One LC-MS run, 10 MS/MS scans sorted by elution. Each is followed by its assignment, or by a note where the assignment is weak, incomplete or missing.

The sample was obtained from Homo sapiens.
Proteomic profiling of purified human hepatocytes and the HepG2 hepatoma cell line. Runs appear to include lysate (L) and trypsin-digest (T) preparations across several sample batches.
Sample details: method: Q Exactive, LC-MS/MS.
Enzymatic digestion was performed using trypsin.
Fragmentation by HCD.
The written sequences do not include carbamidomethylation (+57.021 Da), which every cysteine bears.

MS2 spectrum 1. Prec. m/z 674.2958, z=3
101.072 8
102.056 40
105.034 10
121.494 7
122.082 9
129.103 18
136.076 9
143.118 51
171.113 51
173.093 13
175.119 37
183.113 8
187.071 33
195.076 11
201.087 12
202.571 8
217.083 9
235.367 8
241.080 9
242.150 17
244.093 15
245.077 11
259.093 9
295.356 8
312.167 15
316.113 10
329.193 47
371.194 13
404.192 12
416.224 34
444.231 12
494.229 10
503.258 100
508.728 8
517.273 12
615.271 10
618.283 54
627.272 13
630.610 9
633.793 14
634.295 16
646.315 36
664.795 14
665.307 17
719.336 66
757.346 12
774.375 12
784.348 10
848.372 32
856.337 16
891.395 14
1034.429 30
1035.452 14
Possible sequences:
1) AVAEEDN[+0.9840]GSIGEETDSSPGR	firm, 99%
Assigned peaks: 175.119 -> y1, 329.193 -> y3, 416.224 -> y4, 503.258 -> y5, 618.283 -> y6, 719.336 -> y7, 848.372 -> y8, 1034.429 -> y10, 171.113 -> b2, 242.150 -> b3, 371.194 -> b4, 615.271 -> b6, 312.167 -> y3-NH3, 508.728 -> y10-H2O++, 856.337 -> b9-H2O, 143.118 -> a2, 173.093 -> int AE-CO, 187.071 -> int GE, 201.087 -> int AE, 217.083 -> int TD, 241.080 -> int EE-H2O, 245.077 -> int ED, 259.093 -> int EE, 316.113 -> int GEE, 102.056 -> imm. E

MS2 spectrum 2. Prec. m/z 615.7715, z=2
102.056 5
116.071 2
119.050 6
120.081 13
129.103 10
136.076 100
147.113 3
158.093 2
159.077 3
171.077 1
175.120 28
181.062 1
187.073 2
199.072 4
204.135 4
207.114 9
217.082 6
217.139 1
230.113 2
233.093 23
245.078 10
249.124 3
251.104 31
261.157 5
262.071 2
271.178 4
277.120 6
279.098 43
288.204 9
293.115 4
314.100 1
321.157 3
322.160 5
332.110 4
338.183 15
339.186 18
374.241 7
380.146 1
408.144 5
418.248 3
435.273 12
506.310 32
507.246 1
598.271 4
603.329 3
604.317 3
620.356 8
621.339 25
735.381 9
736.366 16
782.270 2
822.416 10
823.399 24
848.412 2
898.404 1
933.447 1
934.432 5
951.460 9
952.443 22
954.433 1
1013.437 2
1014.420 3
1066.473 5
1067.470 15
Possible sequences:
1) YDESDN[+0.9840]AFIR	firm, 99%
Assigned peaks: 175.120 -> y1, 288.204 -> y2, 435.273 -> y3, 506.310 -> y4, 621.339 -> y5, 736.366 -> y6, 823.399 -> y7, 952.443 -> y8, 1067.470 -> y9, 279.098 -> b2, 408.144 -> b3, 158.093 -> y1-NH3, 271.178 -> y2-NH3, 418.248 -> y3-NH3, 604.317 -> y5-NH3, 934.432 -> y8-H2O, 251.104 -> a2, 380.146 -> a3, 159.077 -> int N[+0.9840]A-CO, 187.073 -> int N[+0.9840]A, 199.072 -> int ES-H2O, 217.082 -> int ES, 245.078 -> int DE, 314.100 -> int DES-H2O, 332.110 -> int DES, 102.056 -> imm. E, 120.081 -> imm. F, 136.076 -> imm. Y

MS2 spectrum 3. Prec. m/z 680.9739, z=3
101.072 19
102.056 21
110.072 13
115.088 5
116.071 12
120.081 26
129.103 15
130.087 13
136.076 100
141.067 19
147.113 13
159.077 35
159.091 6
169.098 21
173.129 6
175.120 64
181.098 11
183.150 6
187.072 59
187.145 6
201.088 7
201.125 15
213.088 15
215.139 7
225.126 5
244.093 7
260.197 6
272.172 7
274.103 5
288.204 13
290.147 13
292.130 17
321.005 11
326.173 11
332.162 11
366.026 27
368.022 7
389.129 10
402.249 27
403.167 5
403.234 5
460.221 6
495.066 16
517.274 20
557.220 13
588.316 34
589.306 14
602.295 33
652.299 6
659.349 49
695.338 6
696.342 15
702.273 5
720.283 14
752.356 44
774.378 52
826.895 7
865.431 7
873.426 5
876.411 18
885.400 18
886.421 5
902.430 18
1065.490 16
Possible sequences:
1) GESDPAYQQYQDAANN[+0.9840]LR	tentative, 50%
2) GESDPAYQQYQDAAN[+0.9840]NLR	tentative, 45%
These differ only in where the modification sits.
Assigned peaks under the best match: 175.120 -> y1, 288.204 -> y2, 403.234 -> y3, 517.274 -> y4, 588.316 -> y5, 659.349 -> y6, 774.378 -> y7, 902.430 -> y8, 1065.490 -> y9, 826.895 -> y14++, 187.072 -> b2, 274.103 -> b3, 389.129 -> b4, 557.220 -> b6, 720.283 -> b7, 885.400 -> y8-NH3, 652.299 -> y11-H2O++, 702.273 -> b7-H2O, 159.077 -> a2, 169.098 -> int PA, 213.088 -> int DP, 244.093 -> int QD, 292.130 -> int YQ, 332.162 -> int PAY, 460.221 -> int PAYQ, 101.072 -> imm. Q, 102.056 -> imm. E, 136.076 -> imm. Y

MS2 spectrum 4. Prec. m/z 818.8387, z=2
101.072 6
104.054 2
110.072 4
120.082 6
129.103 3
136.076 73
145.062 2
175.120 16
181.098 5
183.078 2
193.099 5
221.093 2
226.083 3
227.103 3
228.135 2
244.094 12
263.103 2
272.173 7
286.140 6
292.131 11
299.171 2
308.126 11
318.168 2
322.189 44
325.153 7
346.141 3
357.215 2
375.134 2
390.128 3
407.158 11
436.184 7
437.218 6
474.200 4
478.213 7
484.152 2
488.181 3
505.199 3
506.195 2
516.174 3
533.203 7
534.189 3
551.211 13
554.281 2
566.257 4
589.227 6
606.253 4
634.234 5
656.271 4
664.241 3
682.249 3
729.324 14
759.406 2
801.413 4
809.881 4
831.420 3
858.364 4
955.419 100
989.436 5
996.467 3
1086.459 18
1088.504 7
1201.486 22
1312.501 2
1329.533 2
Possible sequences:
1) SGYQDMPEYEN[+0.9840]FR	firm, 99%
Assigned peaks: 175.120 -> y1, 322.189 -> y2, 437.218 -> y3, 566.257 -> y4, 729.324 -> y5, 858.364 -> y6, 955.419 -> y7, 478.213 -> y7++, 1086.459 -> y8, 1201.486 -> y9, 1329.533 -> y10, 145.062 -> b2, 308.126 -> b3, 436.184 -> b4, 551.211 -> b5, 682.249 -> b6, 656.271 -> y10-H2O++, 533.203 -> b5-H2O, 534.189 -> b5-NH3, 664.241 -> b6-H2O, 193.099 -> int GY-CO, 221.093 -> int GY, 227.103 -> int PE, 244.094 -> int QD, 263.103 -> int N[+0.9840]F, 292.131 -> int YQ, 375.134 -> int QDM, 407.158 -> int YQD, 634.234 -> int PEYEN[+0.9840], 101.072 -> imm. Q, 104.054 -> imm. M, 120.082 -> imm. F, 136.076 -> imm. Y

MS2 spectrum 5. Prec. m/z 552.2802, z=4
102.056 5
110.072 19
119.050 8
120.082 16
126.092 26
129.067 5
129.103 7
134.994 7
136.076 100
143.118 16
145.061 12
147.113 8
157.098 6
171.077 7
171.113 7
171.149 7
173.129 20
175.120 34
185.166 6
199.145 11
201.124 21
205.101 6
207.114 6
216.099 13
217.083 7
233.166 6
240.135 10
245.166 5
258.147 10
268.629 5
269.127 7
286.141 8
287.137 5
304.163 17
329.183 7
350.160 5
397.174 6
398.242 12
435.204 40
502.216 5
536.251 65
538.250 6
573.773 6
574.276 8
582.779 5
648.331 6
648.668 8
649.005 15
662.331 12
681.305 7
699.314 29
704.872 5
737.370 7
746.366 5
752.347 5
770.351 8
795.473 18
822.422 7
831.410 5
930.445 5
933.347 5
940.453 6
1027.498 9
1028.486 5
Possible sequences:
1) [+42.0106]-ISGASEKDIVHSGLAYTMER	fair, 80%
2) ISGASEK[+42.0106]DIVHSGLAYTMER	speculative, 15%
These differ only in where the modification sits.
Assigned peaks under the best match: 175.120 -> y1, 304.163 -> y2, 435.204 -> y3, 536.251 -> y4, 268.629 -> y4++, 699.314 -> y5, 350.160 -> y5++, 770.351 -> y6, 940.453 -> y8, 1027.498 -> y9, 582.779 -> y10++, 746.366 -> y13++, 662.331 -> b13++, 287.137 -> y2-NH3, 681.305 -> y5-H2O, 752.347 -> y6-H2O, 573.773 -> y10-H2O++, 737.370 -> y13-H2O++, 129.067 -> int GA, 143.118 -> int GL-CO, 145.061 -> int SG, 171.113 -> int GL, 216.099 -> int SGA, 217.083 -> int SE, 240.135 -> int EK-H2O, 258.147 -> int EK, 329.183 -> int SGLA, 102.056 -> imm. E, 110.072 -> imm. H, 136.076 -> imm. Y, 574.276 -> y10-H2O++ iso1

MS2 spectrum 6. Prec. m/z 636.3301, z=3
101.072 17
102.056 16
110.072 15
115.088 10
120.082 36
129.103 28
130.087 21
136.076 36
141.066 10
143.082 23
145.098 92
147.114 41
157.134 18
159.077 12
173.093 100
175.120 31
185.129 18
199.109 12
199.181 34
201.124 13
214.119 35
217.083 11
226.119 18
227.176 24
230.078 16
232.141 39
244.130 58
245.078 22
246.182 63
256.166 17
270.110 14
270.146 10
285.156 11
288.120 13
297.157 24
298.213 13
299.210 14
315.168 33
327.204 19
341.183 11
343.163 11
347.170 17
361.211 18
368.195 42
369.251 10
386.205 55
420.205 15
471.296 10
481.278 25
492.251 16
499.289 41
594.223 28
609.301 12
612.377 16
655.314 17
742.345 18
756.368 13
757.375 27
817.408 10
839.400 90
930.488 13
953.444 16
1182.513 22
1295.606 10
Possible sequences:
1) TAAAAIILN[+0.9840]NNPSYMDVK	tentative, 55%
2) TAAAAIILNN[+0.9840]NPSYMDVK	tentative, 40%
These differ only in where the modification sits.
Assigned peaks under the best match: 147.114 -> y1, 246.182 -> y2, 361.211 -> y3, 492.251 -> y4, 655.314 -> y5, 742.345 -> y6, 839.400 -> y7, 420.205 -> y7++, 953.444 -> y8, 1182.513 -> y10, 1295.606 -> y11, 173.093 -> b2, 244.130 -> b3, 315.168 -> b4, 386.205 -> b5, 499.289 -> b6, 612.377 -> b7, 129.103 -> y1-H2O, 130.087 -> y1-NH3, 226.119 -> b3-H2O, 297.157 -> b4-H2O, 368.195 -> b5-H2O, 481.278 -> b6-H2O, 145.098 -> a2, 471.296 -> a6, 115.088 -> int AA-CO, 143.082 -> int AA, 157.134 -> int AI-CO, 185.129 -> int AI, 199.181 -> int II-CO, 214.119 -> int AAA, 227.176 -> int II, 230.078 -> int N[+0.9840]N, 256.166 -> int AAI, 285.156 -> int AAAA, 298.213 -> int AII, 327.204 -> int AAAI, 343.163 -> int LN[+0.9840]N, 369.251 -> int AAII, 594.223 -> int PSYMD, 136.076 -> imm. Y

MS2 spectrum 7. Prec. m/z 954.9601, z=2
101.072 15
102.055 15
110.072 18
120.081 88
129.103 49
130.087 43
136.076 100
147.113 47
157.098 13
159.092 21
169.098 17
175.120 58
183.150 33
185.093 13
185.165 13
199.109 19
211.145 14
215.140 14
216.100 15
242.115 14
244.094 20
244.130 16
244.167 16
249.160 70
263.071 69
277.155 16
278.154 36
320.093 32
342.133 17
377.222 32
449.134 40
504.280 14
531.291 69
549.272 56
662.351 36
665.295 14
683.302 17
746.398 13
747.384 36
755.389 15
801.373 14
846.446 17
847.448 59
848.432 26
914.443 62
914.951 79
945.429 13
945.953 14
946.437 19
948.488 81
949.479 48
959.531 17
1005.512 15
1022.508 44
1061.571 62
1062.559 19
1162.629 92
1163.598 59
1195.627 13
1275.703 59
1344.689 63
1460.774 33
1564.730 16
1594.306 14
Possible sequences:
1) M[+15.9949]DGEGQLTLTGQLGDVMK	firm, 99%
Assigned peaks: 147.113 -> y1, 278.154 -> y2, 377.222 -> y3, 549.272 -> y5, 662.351 -> y6, 847.448 -> y8, 948.488 -> y9, 1061.571 -> y10, 531.291 -> y10++, 1162.629 -> y11, 1275.703 -> y12, 1460.774 -> y14, 263.071 -> b2, 320.093 -> b3, 449.134 -> b4, 129.103 -> y1-H2O, 130.087 -> y1-NH3, 683.302 -> b7-CH4SO, 945.953 -> precursor-H2O++, 946.437 -> precursor-NH3++, 215.140 -> int LT, 244.094 -> int GEG, 101.072 -> imm. Q, 102.055 -> imm. E

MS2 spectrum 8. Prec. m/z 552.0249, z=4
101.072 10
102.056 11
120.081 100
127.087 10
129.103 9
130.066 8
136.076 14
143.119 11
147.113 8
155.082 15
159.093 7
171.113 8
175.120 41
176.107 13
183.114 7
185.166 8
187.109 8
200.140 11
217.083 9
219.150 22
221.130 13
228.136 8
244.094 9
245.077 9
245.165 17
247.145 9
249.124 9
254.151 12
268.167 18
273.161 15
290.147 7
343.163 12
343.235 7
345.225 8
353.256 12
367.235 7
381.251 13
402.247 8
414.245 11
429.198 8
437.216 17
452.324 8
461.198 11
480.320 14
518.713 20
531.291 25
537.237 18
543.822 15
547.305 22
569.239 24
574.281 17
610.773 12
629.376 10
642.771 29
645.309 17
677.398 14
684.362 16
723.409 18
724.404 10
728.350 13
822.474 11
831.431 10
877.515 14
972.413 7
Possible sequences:
1) GPLLVQDVVFTDEM[+15.9949]AHFDR	firm, 99%
Assigned peaks: 175.120 -> y1, 290.147 -> y2, 437.216 -> y3, 574.281 -> y4, 645.309 -> y5, 461.198 -> y7++, 518.713 -> y8++, 569.239 -> y9++, 642.771 -> y10++, 155.082 -> b2, 268.167 -> b3, 381.251 -> b4, 480.320 -> b5, 723.409 -> b7, 822.474 -> b8, 728.350 -> y6-CH4SO, 429.198 -> y7-CH4SO++, 537.237 -> y9-CH4SO++, 610.773 -> y10-CH4SO++, 127.087 -> a2, 353.256 -> a4, 452.324 -> a5, 200.140 -> int VQ-CO, 217.083 -> int TD, 219.150 -> int VF-CO, 221.130 -> int FT-CO, 228.136 -> int VQ, 244.094 -> int QD, 245.077 -> int DE, 247.145 -> int VF, 249.124 -> int FT, 343.163 -> int VQD, 101.072 -> imm. Q, 102.056 -> imm. E, 120.081 -> imm. F

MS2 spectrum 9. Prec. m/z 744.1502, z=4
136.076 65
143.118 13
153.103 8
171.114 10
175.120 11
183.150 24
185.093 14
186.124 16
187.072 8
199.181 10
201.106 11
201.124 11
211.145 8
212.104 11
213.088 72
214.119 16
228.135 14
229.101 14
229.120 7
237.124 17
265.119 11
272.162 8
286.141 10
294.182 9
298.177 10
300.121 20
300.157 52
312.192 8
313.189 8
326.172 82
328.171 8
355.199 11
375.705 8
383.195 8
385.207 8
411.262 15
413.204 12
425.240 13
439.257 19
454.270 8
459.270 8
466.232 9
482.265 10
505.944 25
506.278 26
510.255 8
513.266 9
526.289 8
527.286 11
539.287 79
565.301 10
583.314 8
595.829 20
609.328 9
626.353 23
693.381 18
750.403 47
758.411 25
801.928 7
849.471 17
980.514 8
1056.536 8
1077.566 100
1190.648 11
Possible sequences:
1) ADIINVVN[+0.9840]GPITYSPDILPMVGPHQGVR	fair, 70%
2) ADIINVVNGPITYSPDILPMVGPHQGVR picked at isotope +1	speculative, 30%
The extra dalton could be deamidation or an isotope peak.
Assigned peaks under the best match: 175.120 -> y1, 459.270 -> y4, 693.381 -> y6, 750.403 -> y7, 375.705 -> y7++, 849.471 -> y8, 425.240 -> y8++, 980.514 -> y9, 1077.566 -> y10, 539.287 -> y10++, 1190.648 -> y11, 595.829 -> y11++, 758.411 -> y14++, 505.944 -> y14+++, 801.928 -> y15++, 187.072 -> b2, 300.157 -> b3, 527.286 -> b5, 626.353 -> b6, 510.255 -> b5-NH3, 609.328 -> b6-NH3, 272.162 -> a3, 183.150 -> int PI-CO, 185.093 -> int SP, 186.124 -> int NV-CO, 201.106 -> int PM-CO, 201.124 -> int DI-CO, 211.145 -> int PI, 213.088 -> int PD, 214.119 -> int NV, 228.135 -> int IN, 229.101 -> int PM, 229.120 -> int DI, 237.124 -> int TY-CO, 265.119 -> int TY, 294.182 -> int PIT-H2O, 300.121 -> int SPD, 312.192 -> int PIT, 313.189 -> int NVV, 326.172 -> int PDI, 328.171 -> int PMV, 383.195 -> int N[+0.9840]GPI, 413.204 -> int SPDI, 439.257 -> int PDIL, 136.076 -> imm. Y, 506.278 -> y14+++ iso1

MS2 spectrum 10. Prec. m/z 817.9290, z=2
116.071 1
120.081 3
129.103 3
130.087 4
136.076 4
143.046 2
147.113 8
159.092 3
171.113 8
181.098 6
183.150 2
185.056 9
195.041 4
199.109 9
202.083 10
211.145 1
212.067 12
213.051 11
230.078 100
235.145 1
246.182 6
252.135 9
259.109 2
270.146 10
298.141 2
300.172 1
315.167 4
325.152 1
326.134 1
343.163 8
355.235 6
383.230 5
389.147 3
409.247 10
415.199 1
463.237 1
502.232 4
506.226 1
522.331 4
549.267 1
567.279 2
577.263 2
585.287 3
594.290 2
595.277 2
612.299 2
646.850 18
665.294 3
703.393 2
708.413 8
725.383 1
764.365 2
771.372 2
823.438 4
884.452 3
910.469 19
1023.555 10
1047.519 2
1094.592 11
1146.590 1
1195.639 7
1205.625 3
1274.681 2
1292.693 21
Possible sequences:
1) NN[+0.9840]LPTAISDWLYVK	fair, 75%
2) N[+0.9840]NLPTAISDWLYVK	speculative, 20%
These differ only in where the modification sits.
Assigned peaks under the best match: 147.113 -> y1, 246.182 -> y2, 409.247 -> y3, 522.331 -> y4, 708.413 -> y5, 823.438 -> y6, 910.469 -> y7, 1023.555 -> y8, 1094.592 -> y9, 1195.639 -> y10, 1292.693 -> y11, 646.850 -> y11++, 703.393 -> y12++, 230.078 -> b2, 343.163 -> b3, 612.299 -> b6, 725.383 -> b7, 129.103 -> y1-H2O, 130.087 -> y1-NH3, 1274.681 -> y11-H2O, 212.067 -> b2-H2O, 213.051 -> b2-NH3, 325.152 -> b3-H2O, 326.134 -> b3-NH3, 594.290 -> b6-H2O, 595.277 -> b6-NH3, 202.083 -> a2, 315.167 -> a3, 171.113 -> int PT-CO, 181.098 -> int PT-H2O, 183.150 -> int LP-CO, 199.109 -> int PT, 211.145 -> int LP, 252.135 -> int PTA-H2O, 270.146 -> int PTA, 300.172 -> int WL, 383.230 -> int LPTA, 389.147 -> int SDW, 415.199 -> int DWL, 463.237 -> int WLY, 502.232 -> int ISDW, 585.287 -> int PTAISD, 136.076 -> imm. Y, 159.092 -> imm. W